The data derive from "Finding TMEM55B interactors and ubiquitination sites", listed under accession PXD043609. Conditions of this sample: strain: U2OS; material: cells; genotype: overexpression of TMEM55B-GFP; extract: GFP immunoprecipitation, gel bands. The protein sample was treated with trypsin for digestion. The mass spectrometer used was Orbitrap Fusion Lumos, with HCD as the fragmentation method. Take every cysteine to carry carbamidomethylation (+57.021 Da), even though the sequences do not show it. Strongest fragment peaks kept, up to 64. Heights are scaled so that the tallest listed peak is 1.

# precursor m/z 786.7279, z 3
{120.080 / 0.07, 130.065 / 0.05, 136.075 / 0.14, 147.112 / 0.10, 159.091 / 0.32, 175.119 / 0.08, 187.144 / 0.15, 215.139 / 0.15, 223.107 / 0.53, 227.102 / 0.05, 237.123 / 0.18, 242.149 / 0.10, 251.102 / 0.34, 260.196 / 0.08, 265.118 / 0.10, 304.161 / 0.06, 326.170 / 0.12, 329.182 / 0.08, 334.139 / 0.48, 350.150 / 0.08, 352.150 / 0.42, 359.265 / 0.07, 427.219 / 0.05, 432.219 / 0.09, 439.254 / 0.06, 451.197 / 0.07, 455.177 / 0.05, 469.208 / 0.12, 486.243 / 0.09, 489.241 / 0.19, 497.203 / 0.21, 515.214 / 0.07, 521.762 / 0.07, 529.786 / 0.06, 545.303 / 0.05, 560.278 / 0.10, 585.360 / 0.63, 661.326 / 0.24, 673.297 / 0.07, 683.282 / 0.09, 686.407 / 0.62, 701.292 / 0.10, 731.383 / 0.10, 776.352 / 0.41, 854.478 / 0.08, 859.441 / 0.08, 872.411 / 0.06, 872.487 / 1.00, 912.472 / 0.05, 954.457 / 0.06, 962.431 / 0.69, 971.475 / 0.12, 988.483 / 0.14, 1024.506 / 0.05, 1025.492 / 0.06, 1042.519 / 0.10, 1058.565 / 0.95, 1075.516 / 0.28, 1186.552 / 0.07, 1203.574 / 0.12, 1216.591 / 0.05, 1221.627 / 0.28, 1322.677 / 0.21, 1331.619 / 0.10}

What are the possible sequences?
TLNVDNSQVALQLWDTAGQER 0.99

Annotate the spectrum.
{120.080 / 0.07 none, 130.065 / 0.05 none, 136.075 / 0.14 none, 147.112 / 0.10 none, 159.091 / 0.32 Imm-W, 175.119 / 0.08 y1+, 187.144 / 0.15 a2+, 215.139 / 0.15 b2+, 223.107 / 0.53 none, 227.102 / 0.05 none, 237.123 / 0.18 none, 242.149 / 0.10 none, 251.102 / 0.34 none, 260.196 / 0.08 none, 265.118 / 0.10 none, 304.161 / 0.06 y2+, 326.170 / 0.12 none, 329.182 / 0.08 b3+, 334.139 / 0.48 none, 350.150 / 0.08 none, 352.150 / 0.42 none, 359.265 / 0.07 none, 427.219 / 0.05 none, 432.219 / 0.09 y3+, 439.254 / 0.06 none, 451.197 / 0.07 none, 455.177 / 0.05 none, 469.208 / 0.12 none, 486.243 / 0.09 none, 489.241 / 0.19 y4+, 497.203 / 0.21 none, 515.214 / 0.07 none, 521.762 / 0.07 none, 529.786 / 0.06 none, 545.303 / 0.05 none, 560.278 / 0.10 y5+, 585.360 / 0.63 none, 661.326 / 0.24 y6+, 673.297 / 0.07 none, 683.282 / 0.09 none, 686.407 / 0.62 none, 701.292 / 0.10 none, 731.383 / 0.10 none, 776.352 / 0.41 y7+, 854.478 / 0.08 none, 859.441 / 0.08 none, 872.411 / 0.06 b8+, 872.487 / 1.00 none, 912.472 / 0.05 none, 954.457 / 0.06 b9-NH3+, 962.431 / 0.69 y8+, 971.475 / 0.12 b9+, 988.483 / 0.14 none, 1024.506 / 0.05 b10-H2O+, 1025.492 / 0.06 b10-NH3+, 1042.519 / 0.10 b10+, 1058.565 / 0.95 none, 1075.516 / 0.28 y9+, 1186.552 / 0.07 y10-NH3+, 1203.574 / 0.12 y10+, 1216.591 / 0.05 none, 1221.627 / 0.28 none, 1322.677 / 0.21 none, 1331.619 / 0.10 none}

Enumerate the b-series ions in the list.
b2, b3, b8, b9 and b10.